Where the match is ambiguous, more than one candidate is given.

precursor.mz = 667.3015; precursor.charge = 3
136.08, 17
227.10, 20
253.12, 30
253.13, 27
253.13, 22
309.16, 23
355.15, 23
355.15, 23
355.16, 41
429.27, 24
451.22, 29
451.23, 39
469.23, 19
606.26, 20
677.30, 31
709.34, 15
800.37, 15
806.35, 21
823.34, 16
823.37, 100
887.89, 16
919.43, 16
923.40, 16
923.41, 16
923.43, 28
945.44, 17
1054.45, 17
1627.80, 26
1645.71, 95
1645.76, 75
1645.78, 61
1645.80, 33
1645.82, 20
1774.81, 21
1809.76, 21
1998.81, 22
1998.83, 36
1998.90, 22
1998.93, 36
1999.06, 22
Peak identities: 253.13 is y2; 606.26 is y5; 677.30 is y6; 806.35 is y7; 919.43 is y8; 1645.71 is y14; 823.37 is y14++; 887.89 is y15++; 923.41 is y16++; 355.16 is b4; 451.22 is y8-H2O++; 469.23 is int(EPEL)
Assignment: GPAEPELEEELEADHTPH 0.90
Precursor error: +1.0 ppm; Backbone bonds with an ion: 8 of 17; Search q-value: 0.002; Protein: Tumor necrosis factor receptor superfamily member 8 (TNFRSF8, P28908); Position in protein: 542-559; Protein's organism: Homo sapiens

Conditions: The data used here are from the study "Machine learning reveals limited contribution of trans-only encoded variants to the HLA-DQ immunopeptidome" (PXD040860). Species sampled: Homo sapiens. Experimental condition: run type: fraction series; strain: IHW09023; material: HLA-homozygous B lymphoblastoid cells; medium: RPMI with 15% fetal bovine serum and sodium pyruvate; extract: HLA-DQ-bound peptides (SPVL3 antibody affinity eluate); fraction: RP-HPLC fraction 20. The analysis was done without digesting the sample with a protease. MS instrument: TripleTOF 5600.